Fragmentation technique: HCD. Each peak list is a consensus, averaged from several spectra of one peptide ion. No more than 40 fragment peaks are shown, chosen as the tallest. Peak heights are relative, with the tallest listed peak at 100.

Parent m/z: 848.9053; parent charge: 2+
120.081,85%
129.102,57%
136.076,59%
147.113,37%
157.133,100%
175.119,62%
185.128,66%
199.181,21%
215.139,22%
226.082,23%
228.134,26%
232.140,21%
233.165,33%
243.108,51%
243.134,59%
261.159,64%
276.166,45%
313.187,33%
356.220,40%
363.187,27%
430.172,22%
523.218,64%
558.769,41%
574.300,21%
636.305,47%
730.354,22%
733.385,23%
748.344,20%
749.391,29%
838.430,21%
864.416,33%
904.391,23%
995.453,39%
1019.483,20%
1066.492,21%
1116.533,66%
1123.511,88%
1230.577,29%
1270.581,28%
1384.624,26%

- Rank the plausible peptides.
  {"AIQNFGAMDILC(cam)TDK": 0.99}

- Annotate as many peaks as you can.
  120.081 -> Imm-F; 129.102 -> y1-H2O; 147.113 -> y1; 157.133 -> a2; 185.128 -> b2; 243.108 -> QN internal; 313.187 -> b3; 363.187 -> y3; 523.218 -> y4; 574.300 -> b5; 636.305 -> y5; 749.391 -> y6; 864.416 -> y7; 995.453 -> y8; 1066.492 -> y9; 1123.511 -> y10; 1270.581 -> y11; 1384.624 -> y12

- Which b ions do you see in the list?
  b2, b3 and b5.